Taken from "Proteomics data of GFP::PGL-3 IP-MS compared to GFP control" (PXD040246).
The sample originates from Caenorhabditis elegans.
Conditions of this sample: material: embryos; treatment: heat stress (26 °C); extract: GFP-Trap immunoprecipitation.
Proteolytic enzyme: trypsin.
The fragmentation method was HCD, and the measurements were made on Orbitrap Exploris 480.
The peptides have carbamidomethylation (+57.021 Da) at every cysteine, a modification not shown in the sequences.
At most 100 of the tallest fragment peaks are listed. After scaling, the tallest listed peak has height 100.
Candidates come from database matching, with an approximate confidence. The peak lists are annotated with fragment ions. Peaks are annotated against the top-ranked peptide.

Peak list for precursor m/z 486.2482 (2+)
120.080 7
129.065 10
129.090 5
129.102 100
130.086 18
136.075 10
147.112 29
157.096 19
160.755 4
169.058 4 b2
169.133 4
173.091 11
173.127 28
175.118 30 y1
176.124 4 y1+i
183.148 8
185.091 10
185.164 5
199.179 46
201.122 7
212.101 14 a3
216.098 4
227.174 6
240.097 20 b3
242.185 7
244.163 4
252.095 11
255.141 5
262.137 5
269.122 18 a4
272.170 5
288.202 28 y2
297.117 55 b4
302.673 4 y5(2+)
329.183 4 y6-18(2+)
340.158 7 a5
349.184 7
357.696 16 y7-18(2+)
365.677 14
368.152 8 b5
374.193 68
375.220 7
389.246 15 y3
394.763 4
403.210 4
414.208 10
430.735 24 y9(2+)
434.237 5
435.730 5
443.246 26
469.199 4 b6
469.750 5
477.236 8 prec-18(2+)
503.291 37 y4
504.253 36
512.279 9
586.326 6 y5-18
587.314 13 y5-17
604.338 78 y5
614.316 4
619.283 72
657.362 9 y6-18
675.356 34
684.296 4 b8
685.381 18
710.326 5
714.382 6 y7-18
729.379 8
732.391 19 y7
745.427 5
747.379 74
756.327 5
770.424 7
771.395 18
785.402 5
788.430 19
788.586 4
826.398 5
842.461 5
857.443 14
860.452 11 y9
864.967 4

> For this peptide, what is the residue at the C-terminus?
Arginine, symbol R.

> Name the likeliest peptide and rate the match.
[-17.0265]-QGAGATNTLR (confidence 99%)